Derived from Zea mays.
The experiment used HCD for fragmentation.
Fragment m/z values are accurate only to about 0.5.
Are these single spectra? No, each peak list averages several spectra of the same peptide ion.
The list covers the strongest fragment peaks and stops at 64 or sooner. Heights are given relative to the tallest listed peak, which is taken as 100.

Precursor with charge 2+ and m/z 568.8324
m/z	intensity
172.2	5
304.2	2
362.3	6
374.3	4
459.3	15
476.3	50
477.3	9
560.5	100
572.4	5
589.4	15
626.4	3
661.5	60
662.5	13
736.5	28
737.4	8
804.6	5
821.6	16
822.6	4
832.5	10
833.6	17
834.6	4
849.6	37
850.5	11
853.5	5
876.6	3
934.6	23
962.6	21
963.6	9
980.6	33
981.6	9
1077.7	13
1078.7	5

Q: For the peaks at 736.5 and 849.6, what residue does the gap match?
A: The gap equals 113.1 and corresponds to leucine or isoleucine (L/I), which has a residue mass of 113.1.

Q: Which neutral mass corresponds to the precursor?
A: Taking the proton mass 1.00728 off the m/z and then multiplying by 2 gives 1135.650 Da.

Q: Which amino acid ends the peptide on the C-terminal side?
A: R, arginine.

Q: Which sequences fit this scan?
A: RFGDIFLLR, 99%

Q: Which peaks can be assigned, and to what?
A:
y5 661.5
y7 833.6
y8 980.6
b2 304.2
b4 476.3
b5 589.4
b6 736.5
b7 849.6
b8 962.6
b4-17 459.3
b5-17 572.4
b7-17 832.5
a7 821.6
a8 934.6
b4+i 477.3
y5+i 662.5
b6+i 737.4
y7+i 834.6
b7+i 850.5
y8+i 981.6

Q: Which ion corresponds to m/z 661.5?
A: The identity of the m/z 661.5 peak is y5: the last 5 residues (IFLLR), charge 1+.

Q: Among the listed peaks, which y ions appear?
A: y5, y7 and y8.

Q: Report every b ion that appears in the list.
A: b2, b4, b5, b6, b7 and b8.